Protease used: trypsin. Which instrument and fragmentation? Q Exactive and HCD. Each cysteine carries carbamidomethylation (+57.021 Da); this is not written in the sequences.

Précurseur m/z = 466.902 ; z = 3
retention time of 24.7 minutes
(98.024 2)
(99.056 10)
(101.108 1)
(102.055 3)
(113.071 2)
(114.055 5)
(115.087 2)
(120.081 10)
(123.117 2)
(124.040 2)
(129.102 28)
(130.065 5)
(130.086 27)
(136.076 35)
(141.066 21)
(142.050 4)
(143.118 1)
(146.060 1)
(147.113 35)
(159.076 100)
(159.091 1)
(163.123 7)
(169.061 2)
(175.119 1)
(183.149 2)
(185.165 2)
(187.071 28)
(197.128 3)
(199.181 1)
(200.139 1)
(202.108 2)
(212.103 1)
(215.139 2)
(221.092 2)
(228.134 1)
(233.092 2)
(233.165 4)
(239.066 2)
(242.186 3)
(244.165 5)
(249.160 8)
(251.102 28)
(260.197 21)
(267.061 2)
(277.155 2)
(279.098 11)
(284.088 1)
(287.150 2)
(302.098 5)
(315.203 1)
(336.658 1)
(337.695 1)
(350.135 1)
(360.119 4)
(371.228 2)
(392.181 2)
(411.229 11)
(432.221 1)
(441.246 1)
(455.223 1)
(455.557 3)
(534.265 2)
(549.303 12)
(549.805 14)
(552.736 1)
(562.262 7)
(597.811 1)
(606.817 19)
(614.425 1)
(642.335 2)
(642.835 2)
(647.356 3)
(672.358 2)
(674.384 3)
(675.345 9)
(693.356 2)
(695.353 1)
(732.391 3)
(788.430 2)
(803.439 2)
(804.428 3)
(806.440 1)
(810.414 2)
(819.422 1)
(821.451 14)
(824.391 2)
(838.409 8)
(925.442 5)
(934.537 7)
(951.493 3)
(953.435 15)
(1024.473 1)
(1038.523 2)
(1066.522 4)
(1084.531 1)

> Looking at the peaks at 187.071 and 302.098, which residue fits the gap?
A gap of 115.027 fits aspartate (D), residue mass 115.027.

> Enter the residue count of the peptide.
The peptide has 11 residues.

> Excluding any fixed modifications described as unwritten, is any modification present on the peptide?
No, nothing to report.

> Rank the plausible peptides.
DADYIFREEIK (firm, 99%)

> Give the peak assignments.
101.108: K immonium
102.055: E immonium
120.081: F immonium
129.102: y1-H2O
130.086: y1-NH3
136.076: Y immonium
147.113: y1
159.076: a2
169.061: b2-H2O
187.071: b2
242.186: y2-H2O
249.160: internal-YI-CO
251.102: internal-DY-CO
260.197: y2
277.155: internal-YI
279.098: internal-DY
284.088: b3-H2O
302.098: b3
337.695: y5 2+
350.135: internal-ADY
371.228: y3-H2O
392.181: internal-DYI
411.229: y6 2+
549.303: y8 2+
549.805: y8 2+ 13C
562.262: internal-FREE
597.811: y9-H2O 2+
606.817: y9 2+
642.335: y10 2+
642.835: y10 2+ 13C
674.384: y5
803.439: y6-H2O
804.428: y6-NH3
821.451: y6
934.537: y7

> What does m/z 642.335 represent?
The identity of the m/z 642.335 peak is y10 2+: the last 10 residues (ADYIFREEIK), charge 2+.

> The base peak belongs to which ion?
m/z 159.076 is a2: the first 2 residues (DA), charge 1+, minus CO.